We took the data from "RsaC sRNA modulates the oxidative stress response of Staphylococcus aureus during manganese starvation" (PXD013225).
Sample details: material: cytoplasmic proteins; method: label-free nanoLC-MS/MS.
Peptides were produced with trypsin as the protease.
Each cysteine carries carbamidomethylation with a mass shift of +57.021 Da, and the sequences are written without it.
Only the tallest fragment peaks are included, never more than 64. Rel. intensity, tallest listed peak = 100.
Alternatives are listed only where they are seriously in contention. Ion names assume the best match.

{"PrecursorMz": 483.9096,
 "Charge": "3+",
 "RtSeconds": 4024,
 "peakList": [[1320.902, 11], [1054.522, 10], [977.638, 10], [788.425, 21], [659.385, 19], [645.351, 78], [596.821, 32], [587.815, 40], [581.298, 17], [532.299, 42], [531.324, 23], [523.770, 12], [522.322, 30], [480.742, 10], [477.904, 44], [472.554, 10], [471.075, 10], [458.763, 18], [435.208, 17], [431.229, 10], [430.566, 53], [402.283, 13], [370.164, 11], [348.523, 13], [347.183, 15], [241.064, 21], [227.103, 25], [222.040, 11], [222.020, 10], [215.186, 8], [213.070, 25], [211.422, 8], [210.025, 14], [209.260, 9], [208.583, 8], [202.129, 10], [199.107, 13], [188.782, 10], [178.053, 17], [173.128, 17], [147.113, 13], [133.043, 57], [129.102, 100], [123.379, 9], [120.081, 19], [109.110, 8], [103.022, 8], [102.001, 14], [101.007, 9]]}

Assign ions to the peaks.
120.081 is imm(F), 129.102 is y1-H2O, 133.043 is a1, 147.113 is y1, 199.107 is internal PE-CO, 227.103 is internal PE, 402.283 is y3, 430.566 is y10^3, 458.763 is y7^2, 477.904 is precursor-H2O^3, 531.324 is y4, 532.299 is y8^2, 587.815 is y9-H2O^2, 596.821 is y9^2, 645.351 is y10^2, 659.385 is y5, 788.425 is y6

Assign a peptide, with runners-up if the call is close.
CPEFKEQEVRK [99%]